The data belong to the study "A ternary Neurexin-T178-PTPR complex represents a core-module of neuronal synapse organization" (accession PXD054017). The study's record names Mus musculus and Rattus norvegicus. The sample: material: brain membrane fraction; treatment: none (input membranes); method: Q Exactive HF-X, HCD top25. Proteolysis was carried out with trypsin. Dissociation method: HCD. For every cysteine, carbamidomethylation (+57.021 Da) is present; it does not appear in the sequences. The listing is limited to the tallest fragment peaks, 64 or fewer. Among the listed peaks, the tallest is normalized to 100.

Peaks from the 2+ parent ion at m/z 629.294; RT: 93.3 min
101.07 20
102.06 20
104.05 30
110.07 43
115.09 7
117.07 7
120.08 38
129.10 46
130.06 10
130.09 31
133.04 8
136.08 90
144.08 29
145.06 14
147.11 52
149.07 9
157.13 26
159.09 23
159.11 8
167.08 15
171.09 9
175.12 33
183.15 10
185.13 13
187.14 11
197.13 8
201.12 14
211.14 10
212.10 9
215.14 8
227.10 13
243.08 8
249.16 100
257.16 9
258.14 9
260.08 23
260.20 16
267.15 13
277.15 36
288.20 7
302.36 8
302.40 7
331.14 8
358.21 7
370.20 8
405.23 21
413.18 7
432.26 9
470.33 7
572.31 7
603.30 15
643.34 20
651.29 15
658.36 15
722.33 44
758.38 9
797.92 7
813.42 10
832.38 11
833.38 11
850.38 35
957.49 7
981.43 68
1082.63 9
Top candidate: YIMQAMDVMR
Posterior probability: 0.99
Could also be: none
Modified residues: none; Theoretical neutral mass: 1256.5716 Da; Matched intensity: 42%; Backbone bonds with an ion: 6 of 9; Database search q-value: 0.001; Organism: Mus musculus; Stretches of unproven order: Y1-I2, M6-D7, V8-M9
Assignments: 101.07 [Imm-Q]; 104.05 [Imm-M]; 136.08 [Imm-Y]; 175.12 [y1]; 249.16 [a2]; 277.15 [b2]; 331.14 [internal MQA]; 405.23 [y3]; 651.29 [y5]; 722.33 [y6]; 832.38 [y7-18]; 833.38 [y7-18+i]; 850.38 [y7]; 981.43 [y8]